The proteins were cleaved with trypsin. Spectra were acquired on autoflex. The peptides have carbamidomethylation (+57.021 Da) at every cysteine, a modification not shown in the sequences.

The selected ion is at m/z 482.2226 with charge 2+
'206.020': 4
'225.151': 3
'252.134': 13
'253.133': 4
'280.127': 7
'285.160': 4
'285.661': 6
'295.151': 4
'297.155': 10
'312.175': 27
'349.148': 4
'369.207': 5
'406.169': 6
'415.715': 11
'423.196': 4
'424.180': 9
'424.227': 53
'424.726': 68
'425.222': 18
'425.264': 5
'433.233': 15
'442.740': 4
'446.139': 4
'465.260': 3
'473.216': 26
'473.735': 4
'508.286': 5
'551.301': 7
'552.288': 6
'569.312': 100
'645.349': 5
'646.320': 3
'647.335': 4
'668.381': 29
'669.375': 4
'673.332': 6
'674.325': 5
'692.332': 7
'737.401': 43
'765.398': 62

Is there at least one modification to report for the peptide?
Yes, phosphorylation on S2.

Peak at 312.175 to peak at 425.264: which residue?
Between the peaks lies a gap of 113.089, matching leucine or isoleucine (L/I), for which the residue mass is 113.084.

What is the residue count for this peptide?
Its length is 8 residues.

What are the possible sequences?
  QS(+79.97)VSGLHR | firm

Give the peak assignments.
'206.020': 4 ?
'225.151': 3 ?
'252.134': 13 ?
'253.133': 4 ?
'280.127': 7 ?
'285.160': 4 y5²⁺
'285.661': 6 ?
'295.151': 4 y2-NH3
'297.155': 10 b3-H3PO4
'312.175': 27 y2
'349.148': 4 ?
'369.207': 5 y7-H3PO4²⁺
'406.169': 6 ?
'415.715': 11 ?
'423.196': 4 ?
'424.180': 9 ?
'424.227': 53 ?
'424.726': 68 ?
'425.222': 18 ?
'425.264': 5 y3
'433.233': 15 parent-H3PO4²⁺
'442.740': 4 ?
'446.139': 4 ?
'465.260': 3 y4-NH3
'473.216': 26 parent-H2O²⁺
'473.735': 4 ?
'508.286': 5 ?
'551.301': 7 y5-H2O
'552.288': 6 y5-NH3
'569.312': 100 y5
'645.349': 5 ?
'646.320': 3 ?
'647.335': 4 ?
'668.381': 29 y6
'669.375': 4 ?
'673.332': 6 ?
'674.325': 5 ?
'692.332': 7 ?
'737.401': 43 y7-H3PO4
'765.398': 62 ?

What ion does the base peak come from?
Peak m/z 569.312 -> y5: the last 5 residues (SGLHR), charge 1+.